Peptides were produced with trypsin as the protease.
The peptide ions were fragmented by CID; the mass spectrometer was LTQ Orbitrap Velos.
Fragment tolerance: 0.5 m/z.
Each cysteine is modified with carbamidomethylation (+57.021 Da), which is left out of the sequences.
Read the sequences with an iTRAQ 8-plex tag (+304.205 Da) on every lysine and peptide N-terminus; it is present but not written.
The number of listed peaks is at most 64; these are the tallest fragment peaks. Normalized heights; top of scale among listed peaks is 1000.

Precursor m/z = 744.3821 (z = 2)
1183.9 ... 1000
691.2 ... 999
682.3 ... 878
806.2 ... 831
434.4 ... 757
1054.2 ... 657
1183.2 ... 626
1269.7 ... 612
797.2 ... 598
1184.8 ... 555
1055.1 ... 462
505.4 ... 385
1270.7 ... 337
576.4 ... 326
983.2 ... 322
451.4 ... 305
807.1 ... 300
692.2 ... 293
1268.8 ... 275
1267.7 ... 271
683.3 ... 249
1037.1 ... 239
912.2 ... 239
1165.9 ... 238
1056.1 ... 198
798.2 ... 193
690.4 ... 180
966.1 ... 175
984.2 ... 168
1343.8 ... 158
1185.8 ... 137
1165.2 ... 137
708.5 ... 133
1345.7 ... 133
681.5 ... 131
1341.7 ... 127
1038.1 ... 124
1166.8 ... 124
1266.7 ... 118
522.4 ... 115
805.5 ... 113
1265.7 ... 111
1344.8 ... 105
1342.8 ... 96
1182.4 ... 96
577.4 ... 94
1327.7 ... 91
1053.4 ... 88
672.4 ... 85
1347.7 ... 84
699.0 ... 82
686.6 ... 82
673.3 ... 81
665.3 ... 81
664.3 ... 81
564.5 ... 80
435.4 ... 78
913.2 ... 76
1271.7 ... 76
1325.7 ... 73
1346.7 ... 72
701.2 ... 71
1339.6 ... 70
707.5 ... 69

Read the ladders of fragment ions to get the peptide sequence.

For the precursor at m/z 744.3821 in charge state 2+, the neutral mass is 1486.750 Da.

Reading the y ions from the C-terminus, with water plus a proton (19.018) as the start:
y1 451.4: +432.4 = K(+304.21)
y2 522.4: +71.0 = A
y3 682.3: +159.9 = C(+57.02)
y4 797.2: +114.9 = D
y5 912.2: +115.0 = D
y6 983.2: +71.0 = A
y7 1054.2: +71.0 = A
Last y -> MH+ (whole peptide): 433.6 = E with the terminal +304.21

b series | from N-terminus | start H+ (1.007):
b1 434.4: +433.4 = E with the terminal +304.21
b2 505.4: +71.0 = A
b3 576.4: +71.0 = A
b4 691.2: +114.8 = D
b5 806.2: +115.0 = D
b6 966.1: +159.9 = C(+57.02)
b7 1037.1: +71.0 = A
Mass difference, last b ion to MH+ minus H2O: 432.6 = K(+304.21)

matched_peptide = EAADDCAK; calculated_mass = 1486.755 Da.

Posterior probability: 99%
Assignments: b4 691.2; y3 682.3; b5 806.2; b1 434.4; y7 1054.2; y4 797.2; y7 M+1 1055.1; b2 505.4; b3 576.4; y6 983.2; y1 451.4; b5 M+1 807.1; b4 M+1 692.2; y3 M+1 683.3; b7 1037.1; y5 912.2; y4 M+1 798.2; b6 966.1; y6 M+1 984.2; b7 M+1 1038.1; y2 522.4; b3 M+1 577.4; y3-NH3 665.3; y3-H2O 664.3; b1 M+1 435.4; y5 M+1 913.2